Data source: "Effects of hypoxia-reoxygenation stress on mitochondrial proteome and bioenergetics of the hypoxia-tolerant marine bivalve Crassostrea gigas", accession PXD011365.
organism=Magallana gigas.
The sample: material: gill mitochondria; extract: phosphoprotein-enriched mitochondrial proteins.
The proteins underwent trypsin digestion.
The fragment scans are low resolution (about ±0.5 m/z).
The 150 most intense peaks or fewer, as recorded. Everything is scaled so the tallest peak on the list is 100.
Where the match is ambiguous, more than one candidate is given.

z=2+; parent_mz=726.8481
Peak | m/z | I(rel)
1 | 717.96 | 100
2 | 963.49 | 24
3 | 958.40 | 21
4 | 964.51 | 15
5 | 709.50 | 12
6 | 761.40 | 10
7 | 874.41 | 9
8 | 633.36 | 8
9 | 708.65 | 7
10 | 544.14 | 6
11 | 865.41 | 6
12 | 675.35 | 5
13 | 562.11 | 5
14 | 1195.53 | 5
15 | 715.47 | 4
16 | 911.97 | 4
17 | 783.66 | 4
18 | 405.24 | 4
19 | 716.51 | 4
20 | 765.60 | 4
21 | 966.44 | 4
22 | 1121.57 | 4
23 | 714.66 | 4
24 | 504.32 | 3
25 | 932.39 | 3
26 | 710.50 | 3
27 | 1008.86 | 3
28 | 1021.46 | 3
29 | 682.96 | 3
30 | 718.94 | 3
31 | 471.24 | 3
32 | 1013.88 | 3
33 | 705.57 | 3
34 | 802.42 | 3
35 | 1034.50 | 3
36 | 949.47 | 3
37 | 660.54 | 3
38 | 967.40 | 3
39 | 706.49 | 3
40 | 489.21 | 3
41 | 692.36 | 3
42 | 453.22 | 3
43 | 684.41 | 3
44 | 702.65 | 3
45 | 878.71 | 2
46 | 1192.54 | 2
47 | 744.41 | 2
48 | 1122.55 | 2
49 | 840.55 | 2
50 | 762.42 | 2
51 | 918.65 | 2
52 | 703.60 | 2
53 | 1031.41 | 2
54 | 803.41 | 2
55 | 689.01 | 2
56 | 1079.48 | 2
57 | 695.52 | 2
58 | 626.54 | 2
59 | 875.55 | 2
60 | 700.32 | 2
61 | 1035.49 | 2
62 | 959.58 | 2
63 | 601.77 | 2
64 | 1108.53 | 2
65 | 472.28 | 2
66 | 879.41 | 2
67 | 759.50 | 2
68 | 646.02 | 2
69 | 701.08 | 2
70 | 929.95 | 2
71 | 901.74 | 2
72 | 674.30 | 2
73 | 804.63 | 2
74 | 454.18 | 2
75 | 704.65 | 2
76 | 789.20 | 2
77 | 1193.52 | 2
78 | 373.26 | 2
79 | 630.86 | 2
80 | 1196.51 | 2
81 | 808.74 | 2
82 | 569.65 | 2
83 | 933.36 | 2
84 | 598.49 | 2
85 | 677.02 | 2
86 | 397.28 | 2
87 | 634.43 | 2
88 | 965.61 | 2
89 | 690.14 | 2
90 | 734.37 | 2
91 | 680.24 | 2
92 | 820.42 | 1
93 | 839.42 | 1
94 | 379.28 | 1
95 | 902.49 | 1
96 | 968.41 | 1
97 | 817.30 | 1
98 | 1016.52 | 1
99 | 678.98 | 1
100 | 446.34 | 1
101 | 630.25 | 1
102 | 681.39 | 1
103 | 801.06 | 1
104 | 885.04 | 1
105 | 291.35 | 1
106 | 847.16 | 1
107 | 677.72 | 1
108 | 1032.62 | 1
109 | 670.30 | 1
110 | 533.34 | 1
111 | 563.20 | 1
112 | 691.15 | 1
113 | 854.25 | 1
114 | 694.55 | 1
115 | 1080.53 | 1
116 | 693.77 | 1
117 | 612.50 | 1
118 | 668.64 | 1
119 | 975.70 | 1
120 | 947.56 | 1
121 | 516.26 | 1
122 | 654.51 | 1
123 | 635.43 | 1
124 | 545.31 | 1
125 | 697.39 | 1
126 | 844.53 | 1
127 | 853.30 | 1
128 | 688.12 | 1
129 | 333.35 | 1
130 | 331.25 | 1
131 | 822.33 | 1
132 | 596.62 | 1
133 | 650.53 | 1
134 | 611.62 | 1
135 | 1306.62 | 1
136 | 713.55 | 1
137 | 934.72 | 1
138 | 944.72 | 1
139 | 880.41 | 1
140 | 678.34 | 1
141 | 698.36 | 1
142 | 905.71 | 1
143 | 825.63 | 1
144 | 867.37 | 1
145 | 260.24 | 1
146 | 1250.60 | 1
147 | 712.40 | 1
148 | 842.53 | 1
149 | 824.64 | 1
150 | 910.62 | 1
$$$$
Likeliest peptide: QESSFLQEVNSGK (99%)
Modifications: none; Molecular formula: C61H97N17O24; Monoisotopic mass: 1451.6892 Da; Share of listed intensity explained: 35%; Bonds covered: 7 of 12; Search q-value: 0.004; Order not shown by the fragments: Q1-E2, N10-K13
Interpreted peaks: y4 at 405.24; y5 at 504.32; y6 at 633.36; y7 at 761.40; y8 at 874.41; y9 at 1021.46; y11 at 1195.53; b6 at 692.36; b8 at 949.47; y7-NH3 at 744.41; b6-NH3 at 675.35; b7-H2O at 802.42; b8-NH3 at 932.39; b9-NH3 at 1031.41; prec-H2O²⁺ at 717.96; y6 isotope at 634.43; y7 isotope at 762.42; y8 isotope at 875.55; b8-NH3 isotope at 933.36; y11 isotope at 1196.51